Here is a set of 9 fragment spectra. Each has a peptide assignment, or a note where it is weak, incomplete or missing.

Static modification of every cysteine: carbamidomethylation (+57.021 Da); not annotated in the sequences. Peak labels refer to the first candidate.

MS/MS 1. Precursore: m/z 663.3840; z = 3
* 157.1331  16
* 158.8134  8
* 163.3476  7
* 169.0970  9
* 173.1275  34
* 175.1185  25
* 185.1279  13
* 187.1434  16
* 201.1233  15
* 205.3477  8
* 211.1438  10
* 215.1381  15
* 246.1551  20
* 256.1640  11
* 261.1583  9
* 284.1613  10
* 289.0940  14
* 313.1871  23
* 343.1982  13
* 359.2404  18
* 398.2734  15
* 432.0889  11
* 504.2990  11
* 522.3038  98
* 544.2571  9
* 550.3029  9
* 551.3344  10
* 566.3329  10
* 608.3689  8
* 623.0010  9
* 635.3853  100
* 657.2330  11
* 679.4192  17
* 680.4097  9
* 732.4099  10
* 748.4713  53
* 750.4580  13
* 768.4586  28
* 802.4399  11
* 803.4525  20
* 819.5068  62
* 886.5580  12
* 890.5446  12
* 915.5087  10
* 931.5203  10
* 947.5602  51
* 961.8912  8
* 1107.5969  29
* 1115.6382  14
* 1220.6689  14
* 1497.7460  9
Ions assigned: {"int(AL-CO)": 157.1331, "y(1)": 175.1185, "int(AL)": 185.1279, "int(TL-CO)": 187.1434, "int(TL)": 215.1381, "y(2)": 246.1551, "b(3)": 256.1640, "int(CGA)": 289.0940, "b(4)": 313.1871, "int(GTLA)": 343.1982, "y(3)": 359.2404, "y(4)-H2O": 504.2990, "y(4)": 522.3038, "b(7)-H2O": 566.3329, "y(5)": 635.3853, "b(8)-H2O": 679.4192, "y(6)": 748.4713, "b(9)-H2O": 750.4580, "b(9)": 768.4586, "y(7)": 819.5068, "y(8)": 890.5446, "y(9)": 947.5602, "y(10)": 1107.5969, "y(11)": 1220.6689}
Peptide matches:
1. AALGLGTLALCGAALLYLAR (prob. 99%)
PTMs: only the fixed ones
Theoretical neutral mass: 1987.1289 Da
Stretches of unproven order: A1-L3, L5-A9

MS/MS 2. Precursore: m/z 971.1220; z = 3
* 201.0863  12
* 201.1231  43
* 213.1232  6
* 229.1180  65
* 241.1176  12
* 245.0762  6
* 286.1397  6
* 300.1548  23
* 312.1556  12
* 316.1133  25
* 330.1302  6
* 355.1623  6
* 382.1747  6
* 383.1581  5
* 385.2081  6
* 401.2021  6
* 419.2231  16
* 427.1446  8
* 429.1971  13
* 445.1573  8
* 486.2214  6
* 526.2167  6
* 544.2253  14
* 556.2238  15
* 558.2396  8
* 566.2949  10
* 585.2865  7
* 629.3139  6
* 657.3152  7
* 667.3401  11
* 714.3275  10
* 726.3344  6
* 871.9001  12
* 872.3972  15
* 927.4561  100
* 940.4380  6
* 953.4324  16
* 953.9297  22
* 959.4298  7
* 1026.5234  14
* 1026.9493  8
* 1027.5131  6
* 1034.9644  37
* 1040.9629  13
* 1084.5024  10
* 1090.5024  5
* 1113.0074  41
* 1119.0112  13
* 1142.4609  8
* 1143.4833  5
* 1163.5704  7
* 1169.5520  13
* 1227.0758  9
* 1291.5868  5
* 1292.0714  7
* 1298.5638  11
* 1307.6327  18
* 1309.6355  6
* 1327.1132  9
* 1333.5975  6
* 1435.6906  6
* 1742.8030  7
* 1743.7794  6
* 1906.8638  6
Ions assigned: none made
Peptide matches: no peptide assigned

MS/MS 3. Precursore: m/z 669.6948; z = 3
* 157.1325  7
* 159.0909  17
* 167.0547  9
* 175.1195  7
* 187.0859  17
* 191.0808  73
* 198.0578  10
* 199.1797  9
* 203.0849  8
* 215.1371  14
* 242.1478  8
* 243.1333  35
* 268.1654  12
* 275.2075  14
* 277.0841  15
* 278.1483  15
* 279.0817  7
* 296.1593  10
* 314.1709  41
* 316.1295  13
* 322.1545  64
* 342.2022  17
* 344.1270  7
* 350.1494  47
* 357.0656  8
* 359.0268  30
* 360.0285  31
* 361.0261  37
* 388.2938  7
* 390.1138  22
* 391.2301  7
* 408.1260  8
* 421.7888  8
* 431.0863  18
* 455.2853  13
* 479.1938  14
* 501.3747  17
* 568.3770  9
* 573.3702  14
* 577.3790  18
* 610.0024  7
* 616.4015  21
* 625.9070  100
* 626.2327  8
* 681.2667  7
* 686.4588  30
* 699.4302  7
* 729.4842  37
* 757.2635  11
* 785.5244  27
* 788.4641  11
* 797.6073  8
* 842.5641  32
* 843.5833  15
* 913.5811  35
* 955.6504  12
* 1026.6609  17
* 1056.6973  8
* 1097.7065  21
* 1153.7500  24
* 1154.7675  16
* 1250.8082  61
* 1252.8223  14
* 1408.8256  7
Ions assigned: {"imm W": 159.0909, "int(TI)": 215.1371, "y(2)": 275.2075, "int(PPT-H2O)": 278.1483, "int(MM(ox))": 279.0817, "int(PPT)": 296.1593, "int(WE)": 316.1295, "a(2)": 322.1545, "int(LID)": 342.2022, "b(2)": 350.1494, "y(3)": 388.2938, "int(EMM(ox)-H2O)": 390.1138, "int(EMM(ox))": 408.1260, "y(7)^2+": 421.7888, "int(ILID)": 455.2853, "b(3)": 479.1938, "y(4)": 501.3747, "y(10)-H2O^2+": 568.3770, "y(10)^2+": 577.3790, "y(5)": 616.4015, "y(11)^2+": 625.9070, "y(12)^2+": 699.4302, "y(6)": 729.4842, "b(5)": 757.2635, "y(7)": 842.5641, "y(8)": 955.6504, "y(9)": 1056.6973, "y(10)": 1153.7500, "y(10) 13C": 1154.7675, "y(11)": 1250.8082}
Peptide matches:
1. YWEMM(ox)PPTILIDLLKK (prob. 60%)
2. YWEM(ox)MPPTILIDLLKK (prob. 40%)

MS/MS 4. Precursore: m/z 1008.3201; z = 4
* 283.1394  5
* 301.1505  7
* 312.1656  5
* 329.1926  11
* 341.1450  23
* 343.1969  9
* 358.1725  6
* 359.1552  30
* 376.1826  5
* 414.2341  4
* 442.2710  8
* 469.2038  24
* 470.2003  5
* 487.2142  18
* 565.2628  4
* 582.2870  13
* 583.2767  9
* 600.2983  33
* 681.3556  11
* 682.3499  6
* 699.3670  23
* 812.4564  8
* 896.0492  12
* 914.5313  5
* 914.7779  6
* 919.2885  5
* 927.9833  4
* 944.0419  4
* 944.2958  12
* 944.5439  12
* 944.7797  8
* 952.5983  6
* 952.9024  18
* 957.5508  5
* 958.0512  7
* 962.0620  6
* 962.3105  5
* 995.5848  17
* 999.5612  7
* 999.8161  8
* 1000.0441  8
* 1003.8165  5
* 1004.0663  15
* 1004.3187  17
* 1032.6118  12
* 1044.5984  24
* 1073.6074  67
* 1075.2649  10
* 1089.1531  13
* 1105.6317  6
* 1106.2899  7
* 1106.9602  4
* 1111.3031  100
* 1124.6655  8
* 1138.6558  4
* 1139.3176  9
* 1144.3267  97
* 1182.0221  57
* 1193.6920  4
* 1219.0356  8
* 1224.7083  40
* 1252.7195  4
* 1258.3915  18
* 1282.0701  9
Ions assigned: none made
Peptide matches: no reliable match

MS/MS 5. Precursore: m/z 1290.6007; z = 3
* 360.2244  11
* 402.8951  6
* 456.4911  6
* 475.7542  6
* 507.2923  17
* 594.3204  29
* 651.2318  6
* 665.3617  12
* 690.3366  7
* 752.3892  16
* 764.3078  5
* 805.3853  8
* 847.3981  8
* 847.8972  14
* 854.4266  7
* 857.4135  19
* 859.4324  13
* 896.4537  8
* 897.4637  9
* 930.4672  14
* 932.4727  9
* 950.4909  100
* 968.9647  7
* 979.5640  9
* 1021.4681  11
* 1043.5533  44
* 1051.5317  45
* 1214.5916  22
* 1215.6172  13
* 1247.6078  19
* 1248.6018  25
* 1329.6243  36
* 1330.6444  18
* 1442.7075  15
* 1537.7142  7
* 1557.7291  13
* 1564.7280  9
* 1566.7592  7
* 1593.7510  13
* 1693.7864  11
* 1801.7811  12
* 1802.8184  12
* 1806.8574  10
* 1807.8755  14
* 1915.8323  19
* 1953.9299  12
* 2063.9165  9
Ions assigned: {"y(3)": 360.2244, "y(9)^2+": 475.7542, "y(4)": 507.2923, "y(5)": 594.3204, "y(6)": 665.3617, "y(7)": 752.3892, "b(16)^2+": 847.3981, "b(16)^2+ 13C": 847.8972, "b(8)": 859.4324, "b(9)": 930.4672, "y(9)-H2O": 932.4727, "y(9)": 950.4909, "b(18)-NH3^2+": 968.9647, "b(10)-CH4SO": 979.5640, "b(10)": 1043.5533, "y(10)": 1051.5317, "y(11)": 1214.5916, "b(12)": 1247.6078, "b(12) 13C": 1248.6018, "y(12)": 1329.6243, "y(12) 13C": 1330.6444, "y(13)": 1442.7075, "y(14)": 1557.7291, "b(15)": 1564.7280, "b(16)": 1693.7864, "y(16)": 1801.7811, "b(17)": 1806.8574, "b(17) 13C": 1807.8755, "y(17)": 1915.8323, "b(18)": 1953.9299}
Peptide matches:
1. KLGLNM(ox)GEAIGM(ox)STEELFNDEDLDYTPTSASFVNK with an M+1 precursor (prob. 99%)
PTMs: oxidation on M6 and oxidation on M12
Theoretical neutral mass: 3867.7707 Da
Stretches of unproven order: K1-E8, G11-M12, S13-E15, D20-E21, P27-T28, V33-K35

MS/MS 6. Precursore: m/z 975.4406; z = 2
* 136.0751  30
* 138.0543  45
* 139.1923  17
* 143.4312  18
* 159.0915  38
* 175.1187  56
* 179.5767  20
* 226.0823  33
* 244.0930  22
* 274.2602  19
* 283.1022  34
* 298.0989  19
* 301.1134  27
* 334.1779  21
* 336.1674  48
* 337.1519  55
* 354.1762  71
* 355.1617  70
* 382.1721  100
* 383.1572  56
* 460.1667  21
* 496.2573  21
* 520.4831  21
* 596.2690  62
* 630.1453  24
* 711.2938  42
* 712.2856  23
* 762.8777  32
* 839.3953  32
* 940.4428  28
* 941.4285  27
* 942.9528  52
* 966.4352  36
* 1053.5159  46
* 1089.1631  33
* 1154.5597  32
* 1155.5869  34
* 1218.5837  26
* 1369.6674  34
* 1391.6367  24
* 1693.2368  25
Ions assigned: none made
Peptide matches: no reliable match

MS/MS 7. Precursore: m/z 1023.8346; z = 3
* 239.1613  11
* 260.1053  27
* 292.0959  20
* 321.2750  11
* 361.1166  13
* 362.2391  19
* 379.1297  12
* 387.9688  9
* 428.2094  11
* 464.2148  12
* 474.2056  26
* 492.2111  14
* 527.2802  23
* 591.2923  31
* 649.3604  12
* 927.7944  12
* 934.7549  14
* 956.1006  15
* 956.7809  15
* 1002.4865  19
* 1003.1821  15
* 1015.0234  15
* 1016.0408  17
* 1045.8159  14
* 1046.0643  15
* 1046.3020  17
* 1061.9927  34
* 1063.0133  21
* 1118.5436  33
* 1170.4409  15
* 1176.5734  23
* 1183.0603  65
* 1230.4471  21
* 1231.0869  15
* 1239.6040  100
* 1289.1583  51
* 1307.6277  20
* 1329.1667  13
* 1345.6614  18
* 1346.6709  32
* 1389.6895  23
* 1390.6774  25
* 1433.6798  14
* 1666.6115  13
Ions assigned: none made
Peptide matches: none found

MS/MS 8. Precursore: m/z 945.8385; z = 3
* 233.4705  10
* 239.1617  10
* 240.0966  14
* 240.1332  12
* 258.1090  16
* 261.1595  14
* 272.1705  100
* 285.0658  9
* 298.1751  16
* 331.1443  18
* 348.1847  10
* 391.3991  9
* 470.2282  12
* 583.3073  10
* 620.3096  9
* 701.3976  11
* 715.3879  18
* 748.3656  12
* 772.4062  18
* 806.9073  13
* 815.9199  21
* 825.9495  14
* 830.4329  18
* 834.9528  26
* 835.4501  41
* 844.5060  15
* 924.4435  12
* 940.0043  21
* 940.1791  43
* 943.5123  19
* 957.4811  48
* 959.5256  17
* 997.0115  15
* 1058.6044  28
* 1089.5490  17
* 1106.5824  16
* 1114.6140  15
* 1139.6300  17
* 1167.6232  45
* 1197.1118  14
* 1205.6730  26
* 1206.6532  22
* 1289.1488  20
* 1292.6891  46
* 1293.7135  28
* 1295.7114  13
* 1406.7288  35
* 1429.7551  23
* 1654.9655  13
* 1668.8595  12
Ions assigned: none made
Peptide matches: no peptide assigned

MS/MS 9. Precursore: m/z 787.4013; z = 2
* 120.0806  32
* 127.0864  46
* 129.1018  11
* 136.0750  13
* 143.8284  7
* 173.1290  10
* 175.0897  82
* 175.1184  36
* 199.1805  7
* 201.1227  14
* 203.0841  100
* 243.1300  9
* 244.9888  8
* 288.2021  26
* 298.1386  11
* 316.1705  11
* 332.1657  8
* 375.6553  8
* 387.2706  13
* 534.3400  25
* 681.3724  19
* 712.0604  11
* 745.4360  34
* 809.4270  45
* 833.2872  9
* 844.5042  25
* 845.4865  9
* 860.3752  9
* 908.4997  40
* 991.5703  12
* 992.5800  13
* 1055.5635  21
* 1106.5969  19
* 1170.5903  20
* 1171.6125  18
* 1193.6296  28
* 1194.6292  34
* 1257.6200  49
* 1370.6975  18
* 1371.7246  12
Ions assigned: {"imm F": 120.0806, "int(LS-CO)": 173.1290, "a(2)": 175.0897, "y(1)": 175.1184, "int(LS)": 201.1227, "b(2)": 203.0841, "y(2)": 288.2021, "b(3)": 316.1705, "int(MLS)": 332.1657, "y(3)": 387.2706, "y(4)": 534.3400, "y(5)": 681.3724, "y(6)-CH4SO": 745.4360, "y(6)": 809.4270, "y(7)-CH4SO": 844.5042, "y(7)": 908.4997, "y(8)-CH4SO": 991.5703, "y(8)-CH4SO 13C": 992.5800, "y(8)": 1055.5635, "y(9)-CH4SO": 1106.5969, "y(9)": 1170.5903, "y(9) 13C": 1171.6125, "y(10)-CH4SO": 1193.6296, "y(10)-CH4SO 13C": 1194.6292, "y(10)": 1257.6200, "y(11)": 1370.6975}
Peptide matches:
1. AMLSDFVQM(ox)FVLR with an M+1 precursor (prob. 99%)
PTMs: oxidation on M9
Theoretical neutral mass: 1571.7840 Da
Stretches of unproven order: A1-M2

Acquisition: Species of origin: Homo sapiens. Instrument = Q Exactive.